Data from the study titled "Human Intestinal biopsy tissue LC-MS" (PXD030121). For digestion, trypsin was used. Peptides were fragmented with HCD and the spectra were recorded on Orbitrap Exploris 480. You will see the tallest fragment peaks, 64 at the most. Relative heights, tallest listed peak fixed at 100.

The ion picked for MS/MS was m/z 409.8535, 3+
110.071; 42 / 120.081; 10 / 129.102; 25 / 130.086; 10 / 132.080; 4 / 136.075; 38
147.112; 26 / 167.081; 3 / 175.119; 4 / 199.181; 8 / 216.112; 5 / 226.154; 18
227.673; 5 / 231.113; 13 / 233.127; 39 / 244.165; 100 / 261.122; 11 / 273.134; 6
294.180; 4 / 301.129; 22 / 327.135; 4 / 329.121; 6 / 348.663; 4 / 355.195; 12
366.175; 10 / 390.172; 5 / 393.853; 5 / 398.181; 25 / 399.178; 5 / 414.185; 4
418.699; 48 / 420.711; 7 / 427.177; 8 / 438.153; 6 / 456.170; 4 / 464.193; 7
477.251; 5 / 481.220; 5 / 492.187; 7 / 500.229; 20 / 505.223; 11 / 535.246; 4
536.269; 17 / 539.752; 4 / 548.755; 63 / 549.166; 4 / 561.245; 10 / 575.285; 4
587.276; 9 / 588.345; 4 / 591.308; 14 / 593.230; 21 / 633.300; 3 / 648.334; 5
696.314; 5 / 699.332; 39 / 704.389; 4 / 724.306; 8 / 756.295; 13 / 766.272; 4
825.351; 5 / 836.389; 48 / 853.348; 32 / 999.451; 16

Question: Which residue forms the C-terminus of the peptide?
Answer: K, that is, lysine.

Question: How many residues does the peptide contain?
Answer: Peptide length = 9 residues.

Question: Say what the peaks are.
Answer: 147.112 (y1); 244.165 (y2); 536.269 (y4); 699.332 (y5); 836.389 (y6); 418.699 (y6^2); 999.451 (y7); 500.229 (y7^2); 548.755 (y8^2); 366.175 (y8^3); 129.102 (y1-18); 130.086 (y1-17); 226.154 (y2-18); 355.195 (y3-18); 539.752 (y8-18^2); 233.127 (int(PY-28)); 261.122 (int(PY)); 273.134 (int(YH-28)); 301.129 (int(YH)); 327.135 (int(YY)); 398.181 (int(PYH)); 464.193 (int(YHY)); 561.245 (int(PYHY)); 593.230 (int(HYYE)); 724.306 (int(PYHYY)); 853.348 (int(PYHYYE)); 110.071 (immonium H); 136.075 (immonium Y)

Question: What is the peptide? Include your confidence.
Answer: MPYHYYEPK [99%]